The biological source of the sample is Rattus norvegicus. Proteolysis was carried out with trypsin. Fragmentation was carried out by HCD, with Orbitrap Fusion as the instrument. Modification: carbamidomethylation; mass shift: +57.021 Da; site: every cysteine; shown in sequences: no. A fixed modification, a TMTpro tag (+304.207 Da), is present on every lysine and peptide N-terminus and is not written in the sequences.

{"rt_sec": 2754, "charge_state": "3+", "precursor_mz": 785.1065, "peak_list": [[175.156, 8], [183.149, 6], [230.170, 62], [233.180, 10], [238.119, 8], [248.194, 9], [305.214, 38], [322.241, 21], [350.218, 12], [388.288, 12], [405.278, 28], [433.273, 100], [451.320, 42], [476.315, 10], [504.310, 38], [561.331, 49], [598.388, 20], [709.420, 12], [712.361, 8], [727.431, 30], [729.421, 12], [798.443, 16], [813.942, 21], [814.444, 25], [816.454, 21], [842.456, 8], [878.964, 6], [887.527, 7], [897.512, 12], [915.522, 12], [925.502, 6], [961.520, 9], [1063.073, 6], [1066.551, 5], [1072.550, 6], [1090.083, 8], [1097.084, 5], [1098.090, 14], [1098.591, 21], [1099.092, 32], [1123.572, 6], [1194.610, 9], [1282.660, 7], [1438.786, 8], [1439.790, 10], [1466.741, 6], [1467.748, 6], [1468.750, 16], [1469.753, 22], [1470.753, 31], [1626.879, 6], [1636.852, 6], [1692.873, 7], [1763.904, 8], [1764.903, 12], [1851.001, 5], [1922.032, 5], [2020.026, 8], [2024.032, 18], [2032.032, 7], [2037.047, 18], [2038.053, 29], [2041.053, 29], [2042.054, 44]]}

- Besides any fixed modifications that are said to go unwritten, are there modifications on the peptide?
  No.

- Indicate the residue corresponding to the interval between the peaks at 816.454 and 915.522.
  The step is 99.068; valine (V) has residue mass 99.068 and matches it.

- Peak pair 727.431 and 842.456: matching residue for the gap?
  Between the peaks lies a gap of 115.025, matching aspartate (D), for which the residue mass is 115.027.

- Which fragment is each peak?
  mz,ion
451.32,y(1)
598.39,y(2)
727.43,y(3)
842.46,y(4)
1072.55,y(6)
1438.79,y(9)
925.50,y(14)^2+
433.27,b(1)
504.31,b(2)
561.33,b(3)
729.42,b(5)
816.45,b(6)
915.52,b(7)
1626.88,b(13)
813.94,b(13)^2+
709.42,y(3)-H2O
798.44,b(6)-H2O
897.51,b(7)-H2O
405.28,a(1)
476.32,a(2)
887.53,a(7)
712.36,int PLRTED
305.21,whole tag
814.44,b(13)^2+ iso1
1439.79,y(9) iso1

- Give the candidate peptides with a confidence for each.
  QAGPASVPLRTEDEFK (prob. 99%)

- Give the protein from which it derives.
  Protein disulfide-isomerase A3 (Pdia3, P11598), residues 131 to 146.

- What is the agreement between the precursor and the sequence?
  Theoretical m/z = 785.1051, thus error = +1.8 ppm.

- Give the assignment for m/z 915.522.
  You are looking at b(7) at m/z 915.522, which corresponds to the first 7 residues (QAGPASV), charge 1+.

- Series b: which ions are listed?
  b1, b2, b3, b5, b6, b7 and b13.